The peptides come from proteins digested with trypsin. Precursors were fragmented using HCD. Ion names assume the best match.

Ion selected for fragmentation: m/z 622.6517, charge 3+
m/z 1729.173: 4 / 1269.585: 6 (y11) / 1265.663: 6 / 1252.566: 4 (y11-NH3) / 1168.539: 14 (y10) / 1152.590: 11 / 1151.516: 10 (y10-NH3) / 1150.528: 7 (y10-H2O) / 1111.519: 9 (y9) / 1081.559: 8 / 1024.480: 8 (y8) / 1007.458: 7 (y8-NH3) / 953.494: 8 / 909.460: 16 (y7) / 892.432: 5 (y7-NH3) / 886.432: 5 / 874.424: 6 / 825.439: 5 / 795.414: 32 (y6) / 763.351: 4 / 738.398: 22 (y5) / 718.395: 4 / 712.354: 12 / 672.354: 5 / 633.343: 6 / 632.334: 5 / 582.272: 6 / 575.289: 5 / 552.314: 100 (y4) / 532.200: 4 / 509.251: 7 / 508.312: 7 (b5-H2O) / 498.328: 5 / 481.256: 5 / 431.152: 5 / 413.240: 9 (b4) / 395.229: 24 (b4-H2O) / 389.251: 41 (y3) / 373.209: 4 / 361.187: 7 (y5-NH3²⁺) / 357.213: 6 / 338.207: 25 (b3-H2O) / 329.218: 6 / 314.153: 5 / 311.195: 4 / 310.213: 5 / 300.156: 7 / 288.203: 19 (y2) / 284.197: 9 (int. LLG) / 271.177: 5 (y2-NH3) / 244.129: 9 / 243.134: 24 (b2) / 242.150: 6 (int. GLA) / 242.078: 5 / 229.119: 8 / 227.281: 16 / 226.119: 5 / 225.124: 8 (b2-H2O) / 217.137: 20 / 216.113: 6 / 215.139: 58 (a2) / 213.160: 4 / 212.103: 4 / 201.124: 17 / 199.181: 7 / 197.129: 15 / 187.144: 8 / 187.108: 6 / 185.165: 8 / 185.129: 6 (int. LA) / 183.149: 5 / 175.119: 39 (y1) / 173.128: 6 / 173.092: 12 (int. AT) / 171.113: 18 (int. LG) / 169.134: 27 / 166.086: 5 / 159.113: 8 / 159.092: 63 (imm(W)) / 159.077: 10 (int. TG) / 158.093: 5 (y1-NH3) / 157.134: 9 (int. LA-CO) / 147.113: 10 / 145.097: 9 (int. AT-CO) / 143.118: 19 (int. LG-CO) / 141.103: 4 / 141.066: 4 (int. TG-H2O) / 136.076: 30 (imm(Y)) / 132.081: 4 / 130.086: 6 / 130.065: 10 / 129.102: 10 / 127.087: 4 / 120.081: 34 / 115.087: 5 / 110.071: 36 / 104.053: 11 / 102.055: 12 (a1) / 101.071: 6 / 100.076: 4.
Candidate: ELLGLATGSDNGWYTLR (confident, 99%)
Modifications: none
Elemental formula: C83H128N22O27
Monoisotopic mass: 1864.9319 Da
Error: +0.7 ppm
Share of listed intensity explained: 59%
Bonds covered: 13 of 16
Neutral mass: 1864.933 Da
Stretches of unproven order: E1-L2, L3-G4, L5-A6
Apparently also in the isolation window: LMSVGLIAQQLHWVDR, 3+, precursor 622.68. Ions: 712.354 -> y5, 825.439 -> y6, 953.494 -> y7, 1081.559 -> y8, 1152.590 -> y9